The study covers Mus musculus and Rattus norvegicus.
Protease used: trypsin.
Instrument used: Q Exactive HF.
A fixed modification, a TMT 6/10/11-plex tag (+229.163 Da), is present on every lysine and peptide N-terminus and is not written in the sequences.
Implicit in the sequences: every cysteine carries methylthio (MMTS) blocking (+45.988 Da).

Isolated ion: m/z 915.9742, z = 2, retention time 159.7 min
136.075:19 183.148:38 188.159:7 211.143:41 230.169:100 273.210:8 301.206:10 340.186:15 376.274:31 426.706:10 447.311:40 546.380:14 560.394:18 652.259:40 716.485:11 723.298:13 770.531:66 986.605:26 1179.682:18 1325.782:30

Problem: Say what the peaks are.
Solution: y1 +K (376.27); y3 +GL (546.38); y5 +GI (716.49); y9 (1179.68); b1 +A (301.21); b4 +SCD (652.26); b5 +A (723.30); a1 (273.21); imm(Y) (136.08); intact tag (230.17)

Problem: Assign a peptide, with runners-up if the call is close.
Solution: ASCDAQTYGIGLK
Match probability: 99%
Other candidates: none found